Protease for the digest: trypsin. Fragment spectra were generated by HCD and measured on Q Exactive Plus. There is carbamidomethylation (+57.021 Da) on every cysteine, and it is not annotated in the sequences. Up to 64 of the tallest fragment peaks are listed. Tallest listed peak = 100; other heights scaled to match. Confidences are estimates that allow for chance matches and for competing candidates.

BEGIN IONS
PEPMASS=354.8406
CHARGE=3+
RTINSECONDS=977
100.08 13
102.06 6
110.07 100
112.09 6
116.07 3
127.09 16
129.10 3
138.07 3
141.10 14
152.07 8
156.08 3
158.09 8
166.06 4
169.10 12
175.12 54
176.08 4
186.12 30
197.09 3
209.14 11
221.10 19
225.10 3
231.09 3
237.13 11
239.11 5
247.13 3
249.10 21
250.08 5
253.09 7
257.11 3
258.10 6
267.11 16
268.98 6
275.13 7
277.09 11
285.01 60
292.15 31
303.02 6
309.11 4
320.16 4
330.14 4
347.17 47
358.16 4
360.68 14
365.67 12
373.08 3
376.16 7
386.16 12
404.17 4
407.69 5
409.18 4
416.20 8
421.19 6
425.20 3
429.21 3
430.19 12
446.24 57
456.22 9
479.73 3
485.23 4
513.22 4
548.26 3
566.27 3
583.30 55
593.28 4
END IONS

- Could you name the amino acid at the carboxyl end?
  Arginine, R.

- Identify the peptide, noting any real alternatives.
  NVEHHVGDR, 99%

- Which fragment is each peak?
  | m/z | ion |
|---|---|
| 175.12 | y1 |
| 347.17 | y3 |
| 446.24 | y4 |
| 583.30 | y5 |
| 292.15 | y5(2+) |
| 360.68 | y6(2+) |
| 425.20 | y7(2+) |
| 158.09 | y1-NH3 |
| 330.14 | y3-NH3 |
| 429.21 | y4-NH3 |
| 566.27 | y5-NH3 |
| 416.20 | y7-H2O(2+) |
| 197.09 | b2-NH3 |
| 186.12 | a2 |
| 209.14 | internal-HV-CO |
| 237.13 | internal-HV |
| 239.11 | internal-EH-CO |
| 247.13 | internal-HH-CO |
| 249.10 | internal-EH-H2O |
| 267.11 | internal-EH |
| 275.13 | internal-HH |
| 386.16 | internal-EHH-H2O |
| 404.17 | internal-EHH |
| 409.18 | internal-HVGD |
| 102.06 | E immonium |
| 110.07 | H immonium |
| 112.09 | R-NH3 immonium |

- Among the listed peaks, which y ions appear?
  y1, y3, y4, y5, y6 and y7.